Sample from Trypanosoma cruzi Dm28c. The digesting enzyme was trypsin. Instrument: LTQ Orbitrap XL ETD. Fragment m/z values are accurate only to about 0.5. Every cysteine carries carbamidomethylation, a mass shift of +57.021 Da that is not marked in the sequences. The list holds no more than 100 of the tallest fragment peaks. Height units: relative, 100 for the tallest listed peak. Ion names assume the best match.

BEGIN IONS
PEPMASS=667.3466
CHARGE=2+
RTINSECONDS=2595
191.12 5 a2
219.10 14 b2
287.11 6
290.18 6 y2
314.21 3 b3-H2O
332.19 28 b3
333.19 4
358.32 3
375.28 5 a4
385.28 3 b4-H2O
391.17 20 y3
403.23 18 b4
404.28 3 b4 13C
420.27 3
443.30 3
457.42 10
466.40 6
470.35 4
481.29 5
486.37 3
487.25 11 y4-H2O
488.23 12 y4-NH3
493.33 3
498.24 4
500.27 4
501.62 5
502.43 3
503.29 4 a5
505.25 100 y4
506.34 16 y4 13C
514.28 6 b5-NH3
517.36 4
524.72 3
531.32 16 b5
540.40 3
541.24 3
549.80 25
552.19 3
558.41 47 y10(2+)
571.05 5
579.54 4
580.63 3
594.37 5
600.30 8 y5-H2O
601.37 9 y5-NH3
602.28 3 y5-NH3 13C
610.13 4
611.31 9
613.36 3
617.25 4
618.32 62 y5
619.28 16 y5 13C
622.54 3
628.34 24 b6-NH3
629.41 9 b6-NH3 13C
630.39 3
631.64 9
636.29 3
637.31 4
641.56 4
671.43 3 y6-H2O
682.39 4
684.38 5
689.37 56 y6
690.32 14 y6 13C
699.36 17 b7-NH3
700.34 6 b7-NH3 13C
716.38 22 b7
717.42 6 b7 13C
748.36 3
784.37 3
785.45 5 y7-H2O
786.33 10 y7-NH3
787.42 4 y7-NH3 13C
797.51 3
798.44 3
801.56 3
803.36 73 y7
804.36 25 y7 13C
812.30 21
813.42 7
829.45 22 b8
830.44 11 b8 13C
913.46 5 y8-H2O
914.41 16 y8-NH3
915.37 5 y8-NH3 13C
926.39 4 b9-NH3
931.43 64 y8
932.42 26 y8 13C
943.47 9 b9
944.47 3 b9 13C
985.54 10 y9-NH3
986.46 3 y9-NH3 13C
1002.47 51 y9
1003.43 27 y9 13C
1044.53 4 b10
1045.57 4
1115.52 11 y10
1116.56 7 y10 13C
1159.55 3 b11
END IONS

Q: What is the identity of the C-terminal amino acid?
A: Arginine (R).

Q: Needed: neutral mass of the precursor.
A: 1332.679 Da, where the mass equals 2 times (m/z − 1.00728).

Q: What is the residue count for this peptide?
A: Number of residues: 12.

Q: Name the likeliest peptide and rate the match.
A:
1. AFLAQNAINTDR, 99%

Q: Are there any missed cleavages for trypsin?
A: The peptide contains none.

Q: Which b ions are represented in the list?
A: b2, b3, b4, b5, b7, b8, b9, b10 and b11.

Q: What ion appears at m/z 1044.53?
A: The peak at m/z 1044.53 is b10: the first 10 residues (AFLAQNAINT), charge 1+.

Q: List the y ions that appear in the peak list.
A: y2, y3, y4, y5, y6, y7, y8, y9 and y10.